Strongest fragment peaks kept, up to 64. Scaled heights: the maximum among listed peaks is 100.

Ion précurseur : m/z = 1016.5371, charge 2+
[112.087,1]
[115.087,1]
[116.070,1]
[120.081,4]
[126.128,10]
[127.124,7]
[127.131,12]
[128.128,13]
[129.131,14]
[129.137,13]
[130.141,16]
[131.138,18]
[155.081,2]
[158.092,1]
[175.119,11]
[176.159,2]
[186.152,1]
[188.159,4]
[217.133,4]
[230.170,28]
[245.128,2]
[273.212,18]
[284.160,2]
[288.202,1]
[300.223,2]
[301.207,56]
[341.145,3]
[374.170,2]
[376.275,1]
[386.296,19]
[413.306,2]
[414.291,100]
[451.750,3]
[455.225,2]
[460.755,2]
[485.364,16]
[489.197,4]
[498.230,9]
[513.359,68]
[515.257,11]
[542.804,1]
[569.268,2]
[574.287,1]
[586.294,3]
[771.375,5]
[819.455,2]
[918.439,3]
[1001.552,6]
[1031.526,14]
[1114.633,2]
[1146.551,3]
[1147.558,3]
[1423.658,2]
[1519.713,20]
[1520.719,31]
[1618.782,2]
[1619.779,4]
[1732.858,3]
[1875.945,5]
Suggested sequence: TKALVPFEDLFGQAPGGER [probable, 90%]
Molecular formula: C92H142N24O28; Calculated mass: 2031.0425 Da; Cleavages seen: 9 of 18; Organism: Homo sapiens; Residues whose order the peaks leave open: T1-L4, P6-E8, G12-Q13, P15-E18
Ions assigned:
mz,ion
112.087,Imm-R-NH3
120.081,Imm-F
158.092,y1-NH3
175.119,y1
284.160,b3-NH3
498.230,y5-NH3
515.257,y5
569.268,y6-NH3
586.294,y6
771.375,y8
918.439,y9
1031.526,y10
1146.551,y11
1147.558,y11 iso1
1519.713,y14
1520.719,y14 iso1
1618.782,y15

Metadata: The material is from Homo sapiens. Human lung cancer cell line U1810 was transfected with a miR-372-3p mimic (AAGUGC seed motif) or a control siRNA, in biological triplicate. Proteome changes were measured by TMT-10plex labelling with HiRIEF fractionation to find targets of AAGUGC-microRNAs. Recorded for this sample: strain: U1810; material: lung cancer cell line cells; time: 32 h after transfection; method: TMT-10plex, HiRIEF, Q Exactive. The fragments were produced by HCD.